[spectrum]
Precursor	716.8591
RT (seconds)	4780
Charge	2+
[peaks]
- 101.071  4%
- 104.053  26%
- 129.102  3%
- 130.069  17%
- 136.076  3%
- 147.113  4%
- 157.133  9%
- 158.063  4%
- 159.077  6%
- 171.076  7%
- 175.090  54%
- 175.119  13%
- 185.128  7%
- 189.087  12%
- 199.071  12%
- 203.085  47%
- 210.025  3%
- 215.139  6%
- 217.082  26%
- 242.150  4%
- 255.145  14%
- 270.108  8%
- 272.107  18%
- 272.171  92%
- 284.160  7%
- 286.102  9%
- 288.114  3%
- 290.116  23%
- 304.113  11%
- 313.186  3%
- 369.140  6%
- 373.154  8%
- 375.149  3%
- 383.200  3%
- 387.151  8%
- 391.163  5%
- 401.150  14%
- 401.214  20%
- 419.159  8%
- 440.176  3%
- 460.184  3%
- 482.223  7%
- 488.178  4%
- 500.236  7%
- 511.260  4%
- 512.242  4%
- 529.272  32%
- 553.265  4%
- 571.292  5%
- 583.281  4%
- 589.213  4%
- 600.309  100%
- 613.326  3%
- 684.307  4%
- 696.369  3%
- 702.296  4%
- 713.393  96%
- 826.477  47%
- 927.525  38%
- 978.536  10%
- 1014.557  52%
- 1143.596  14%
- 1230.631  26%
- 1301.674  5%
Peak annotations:
m/z 101.071: Q immonium
m/z 104.053: M immonium
m/z 157.133: internal-LA-CO
m/z 159.077: internal-AS
m/z 171.076: internal-ST-H2O
m/z 175.090: a2
m/z 175.119: y1
m/z 185.128: internal-LA
m/z 189.087: internal-ST
m/z 199.071: internal-SE-H2O
m/z 203.085: b2
m/z 215.139: internal-TL
m/z 217.082: internal-SE
m/z 255.145: y2-NH3
m/z 272.107: b3-H2O
m/z 272.171: y2
m/z 286.102: internal-SES-H2O
m/z 290.116: b3
m/z 304.113: internal-SES
m/z 313.186: internal-LAQ
m/z 375.149: internal-ASES
m/z 383.200: y3-H2O
m/z 391.163: a4
m/z 401.150: b4-H2O
m/z 401.214: y3
m/z 419.159: b4
m/z 488.178: b5-H2O
m/z 511.260: y4-H2O
m/z 512.242: y4-NH3
m/z 529.272: y4
m/z 583.281: y5-NH3
m/z 600.309: y5
m/z 696.369: y6-NH3
m/z 713.393: y6
m/z 826.477: y7
m/z 927.525: y8
m/z 1014.557: y9
m/z 1143.596: y10
m/z 1230.631: y11
m/z 1301.674: y12
First choice: MASESTLLAQEPR
Estimated probability: 99%
PTMs: none; Calculated mass: 1431.7028 Da; Matched intensity: 87%; Source protein: Isoleucine--tRNA ligase, mitochondrial (IARS2, Q9NSE4); Position in protein: 935-947; Precursor neutral mass: 1431.704 Da; Order not shown by the fragments: none

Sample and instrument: Origin (species): Homo sapiens. Sample details: material: colorectal tissue, microdissected cells (FFPE); clinical group: adenoma. Fragmentation technique: HCD.